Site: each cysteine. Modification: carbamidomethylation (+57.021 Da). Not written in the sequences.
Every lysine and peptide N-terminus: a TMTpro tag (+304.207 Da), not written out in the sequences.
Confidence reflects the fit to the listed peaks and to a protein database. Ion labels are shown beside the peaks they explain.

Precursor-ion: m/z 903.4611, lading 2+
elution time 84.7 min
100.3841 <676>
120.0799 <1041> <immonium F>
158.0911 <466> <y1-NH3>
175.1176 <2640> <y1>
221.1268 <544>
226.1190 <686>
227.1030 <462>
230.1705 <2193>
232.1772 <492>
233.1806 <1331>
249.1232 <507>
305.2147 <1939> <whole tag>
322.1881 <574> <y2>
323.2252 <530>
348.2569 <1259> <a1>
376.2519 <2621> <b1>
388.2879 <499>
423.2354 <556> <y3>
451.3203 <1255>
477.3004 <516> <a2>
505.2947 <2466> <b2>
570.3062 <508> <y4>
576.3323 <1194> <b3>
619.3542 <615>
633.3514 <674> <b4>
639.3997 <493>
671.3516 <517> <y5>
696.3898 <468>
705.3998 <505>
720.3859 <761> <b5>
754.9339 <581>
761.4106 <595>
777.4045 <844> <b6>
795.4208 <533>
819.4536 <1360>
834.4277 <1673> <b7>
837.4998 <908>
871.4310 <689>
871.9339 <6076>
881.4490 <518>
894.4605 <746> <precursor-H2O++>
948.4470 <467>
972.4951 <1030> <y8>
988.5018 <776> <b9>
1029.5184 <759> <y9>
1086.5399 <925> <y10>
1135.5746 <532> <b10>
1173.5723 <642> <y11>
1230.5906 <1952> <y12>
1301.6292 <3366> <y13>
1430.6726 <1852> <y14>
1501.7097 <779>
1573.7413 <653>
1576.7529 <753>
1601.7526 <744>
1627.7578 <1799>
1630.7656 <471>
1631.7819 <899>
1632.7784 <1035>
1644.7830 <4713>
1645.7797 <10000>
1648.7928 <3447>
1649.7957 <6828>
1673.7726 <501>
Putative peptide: AEAGSGGPGFTFTFR, near certain, 99%
Mods: only the fixed ones
Monoisotopic mass: 1804.9069 Da
Error: +0.4 ppm
Explained intensity: 37%
Bonds covered: 13 of 14
Protein: DnaJ homolog subfamily B member 2 (DNAJB2, P25686)
Location: 83-97
Taxon: Homo sapiens

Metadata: Sample conditions: organism: Homo sapiens; influenza A virus; strain: A549; material: cells; fraction: F14. The digesting enzyme was trypsin. Fragmentation was done with HCD.